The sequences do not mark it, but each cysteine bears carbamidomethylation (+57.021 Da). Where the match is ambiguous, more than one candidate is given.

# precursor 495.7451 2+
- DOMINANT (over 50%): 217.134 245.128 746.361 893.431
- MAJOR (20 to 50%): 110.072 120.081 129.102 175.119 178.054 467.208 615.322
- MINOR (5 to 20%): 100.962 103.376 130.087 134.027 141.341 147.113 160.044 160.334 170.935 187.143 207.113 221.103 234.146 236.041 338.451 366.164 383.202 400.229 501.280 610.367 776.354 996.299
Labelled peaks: F immonium 120.081 | y1 175.119 | a2 217.134 | b2 245.128 | y3-NH3 383.202 | y3 400.229 | y4 501.280 | y5 615.322 | y6 746.361 | y7 893.431
What it could be: {"PFMNTPQR": "very strong, 99%"}
Modifications: none | Molecular formula: C43H67N13O12S | Monoisotopic mass: 989.4753 Da | Cleavages seen: 6 of 7 | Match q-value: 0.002 | Neutral mass: 989.476 Da | Termini: one end was not made by the enzyme

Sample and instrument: Proteolysis was carried out with trypsin. Data were collected with HCD fragmentation on Q Exactive.